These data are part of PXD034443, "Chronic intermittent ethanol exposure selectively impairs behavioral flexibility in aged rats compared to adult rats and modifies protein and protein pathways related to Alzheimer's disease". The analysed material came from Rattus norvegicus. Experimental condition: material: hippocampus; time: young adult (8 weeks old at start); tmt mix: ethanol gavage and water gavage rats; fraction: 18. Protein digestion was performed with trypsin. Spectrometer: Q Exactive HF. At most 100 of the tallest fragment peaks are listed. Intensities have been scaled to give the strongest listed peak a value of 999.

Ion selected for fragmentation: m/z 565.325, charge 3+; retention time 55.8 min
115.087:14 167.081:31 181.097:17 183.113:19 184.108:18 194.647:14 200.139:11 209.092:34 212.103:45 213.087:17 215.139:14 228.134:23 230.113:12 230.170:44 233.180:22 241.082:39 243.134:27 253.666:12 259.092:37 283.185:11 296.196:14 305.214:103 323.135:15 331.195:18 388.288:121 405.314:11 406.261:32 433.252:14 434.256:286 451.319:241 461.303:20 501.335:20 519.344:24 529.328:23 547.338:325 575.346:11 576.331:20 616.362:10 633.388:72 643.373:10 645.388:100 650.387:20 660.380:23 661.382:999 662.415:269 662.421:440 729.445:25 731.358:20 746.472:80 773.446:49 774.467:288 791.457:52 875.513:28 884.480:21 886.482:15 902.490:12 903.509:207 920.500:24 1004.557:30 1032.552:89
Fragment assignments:
451.319 → y1 +K[TMTpro]
283.185 → y2²⁺ +N
662.415 → y3 +P
791.457 → y4 +E
920.500 → y5 +E
434.256 → b1 +[TMTpro]-E
547.338 → b2 +L
661.382 → b3 +N
774.467 → b4 +I
903.509 → b5 +E
1032.552 → b6 +E
645.388 → y3-NH3
773.446 → y4-H2O
902.490 → y5-H2O
529.328 → b2-H2O
643.373 → b3-H2O
886.482 → b5-NH3
406.261 → a1
519.344 → a2
633.388 → a3
746.472 → a4
875.513 → a5
1004.557 → a6
184.108 → internal PN-CO
200.139 → internal LN-CO
212.103 → internal PN
215.139 → internal IE-CO
228.134 → internal LN
241.082 → internal EE-H2O
243.134 → internal IE
259.092 → internal EE
305.214 → cleaved tag
Best match: [TMTpro]-ELNIEEPNK[TMTpro]
Estimated confidence: 99%
PTMs: a TMTpro tag on the N-terminus and a TMTpro tag on K9 | Elemental formula: C62[13C]14H126N14[15N]4O24 | Calculated monoisotopic mass: 1692.9543 Da | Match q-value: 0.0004 | Protein match: Microtubule-associated protein (Map4, A0A8I5ZRQ1) | Protein's organism: Rattus norvegicus | Neutral mass: 1692.953 Da | Residues the ladder does not order: none